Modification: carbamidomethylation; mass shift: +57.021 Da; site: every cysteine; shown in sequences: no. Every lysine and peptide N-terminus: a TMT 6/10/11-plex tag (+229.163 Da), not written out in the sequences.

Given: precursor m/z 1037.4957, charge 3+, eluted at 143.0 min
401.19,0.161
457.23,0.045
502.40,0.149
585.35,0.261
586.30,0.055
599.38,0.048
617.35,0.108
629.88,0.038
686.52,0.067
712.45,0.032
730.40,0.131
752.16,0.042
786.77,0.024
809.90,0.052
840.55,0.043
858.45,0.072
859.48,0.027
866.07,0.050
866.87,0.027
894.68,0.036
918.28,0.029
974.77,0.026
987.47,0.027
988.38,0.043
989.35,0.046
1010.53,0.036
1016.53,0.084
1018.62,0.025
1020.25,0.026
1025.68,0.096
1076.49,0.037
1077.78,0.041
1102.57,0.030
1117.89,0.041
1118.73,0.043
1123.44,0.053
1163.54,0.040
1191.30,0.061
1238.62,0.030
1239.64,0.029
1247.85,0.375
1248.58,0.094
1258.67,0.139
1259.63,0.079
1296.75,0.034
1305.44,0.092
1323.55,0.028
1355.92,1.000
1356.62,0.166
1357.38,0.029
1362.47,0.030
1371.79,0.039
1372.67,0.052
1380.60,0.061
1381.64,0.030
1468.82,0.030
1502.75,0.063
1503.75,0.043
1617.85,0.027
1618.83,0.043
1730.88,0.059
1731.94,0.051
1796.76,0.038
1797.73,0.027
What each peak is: 1355.92 (b(24)^2+) | 1247.85 (b(22)^2+) | 585.35 (b(4)) | 401.19 (y(3)) | 502.40 (y(4)) | 1258.67 (b(11)) | 730.40 (y(6)) | 617.35 (y(5)) | 1305.44 (b(23)^2+) | 1259.63 (b(11) 13C) | 858.45 (y(7)) | 1502.75 (b(13)) | 1191.30 (b(21)^2+) | 1380.60 (y(12)) | 1730.88 (b(15)) | 586.30 (b(4) 13C) | 1731.94 (b(15) 13C) | 866.07 (b(15)^2+) | 599.38 (y(5)-H2O) | 989.35 (y(8)) | 457.23 (b(3)) | 1503.75 (b(13) 13C) | 840.55 (b(7)) | 1163.54 (y(10)) | 1371.79 (b(12)) | 1076.49 (y(9)) | 894.68 (b(16)^2+) | 712.45 (y(6)-H2O) | 1381.64 (y(12) 13C) | 1102.57 (b(9)) | 1468.82 (b(26)^2+) | 1238.62 (b(22)-H2O^2+) | 1323.55 (y(11)) | 1617.85 (b(14)) | 987.47 (b(8)) | 859.48 (y(7) 13C)
Possible sequences:
#1 AGVQPGTFDGVLMDLGCSSMQLDTPER - secure
Modified residues: only the fixed ones | Formula: C128[13C]4H213N34[15N]O45S3 | Calculated mass: 3109.4721 Da | Precursor error: -2.2 ppm | Intensity explained: 73% | Bonds covered: 20 of 26 | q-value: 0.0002 | Stretches of unproven order: A1-V3, P5-T7, G10-V11, P25-E26

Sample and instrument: Sample source (organism): Homo sapiens. Proteins were cut into peptides with trypsin. Instrument: Orbitrap Fusion Lumos; fragmentation: CID. Expect fragment mass errors of up to 0.5 m/z.